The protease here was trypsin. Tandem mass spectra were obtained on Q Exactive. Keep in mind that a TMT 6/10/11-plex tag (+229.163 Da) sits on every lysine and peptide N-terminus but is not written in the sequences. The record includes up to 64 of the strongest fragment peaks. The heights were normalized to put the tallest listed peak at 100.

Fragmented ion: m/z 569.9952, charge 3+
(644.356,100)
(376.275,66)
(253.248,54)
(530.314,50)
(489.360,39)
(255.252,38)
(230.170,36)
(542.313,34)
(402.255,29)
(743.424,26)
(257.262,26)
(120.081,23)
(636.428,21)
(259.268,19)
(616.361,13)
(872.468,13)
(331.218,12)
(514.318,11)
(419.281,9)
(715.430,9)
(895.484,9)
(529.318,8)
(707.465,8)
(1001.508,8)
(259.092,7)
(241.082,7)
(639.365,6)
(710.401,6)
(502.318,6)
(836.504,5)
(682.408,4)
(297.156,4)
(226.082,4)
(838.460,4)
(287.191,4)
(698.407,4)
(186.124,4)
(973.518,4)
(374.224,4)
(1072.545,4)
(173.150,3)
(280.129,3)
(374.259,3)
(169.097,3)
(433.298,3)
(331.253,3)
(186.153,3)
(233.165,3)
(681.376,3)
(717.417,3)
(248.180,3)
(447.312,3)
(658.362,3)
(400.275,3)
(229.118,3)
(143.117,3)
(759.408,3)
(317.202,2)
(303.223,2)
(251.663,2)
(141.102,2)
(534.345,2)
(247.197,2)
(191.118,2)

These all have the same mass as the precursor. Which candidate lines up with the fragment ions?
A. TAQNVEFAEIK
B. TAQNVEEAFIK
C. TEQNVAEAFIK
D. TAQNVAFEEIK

The answer is B.

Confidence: near certain
Peak identities: 120.08 imm F, 229.12 internal VE, 230.17 tag ion, 241.08 internal EE-H2O, 259.09 internal EE, 303.22 a1, 331.22 b1, 374.26 a2, 376.28 y1, 402.26 b2, 489.36 y2, 502.32 a3, 530.31 b3, 616.36 a4, 636.43 y3, 644.36 b4, 707.47 y4, 715.43 a5, 743.42 b5, 836.50 y5, 872.47 b6, 973.52 a7, 1001.51 b7, 1072.55 b8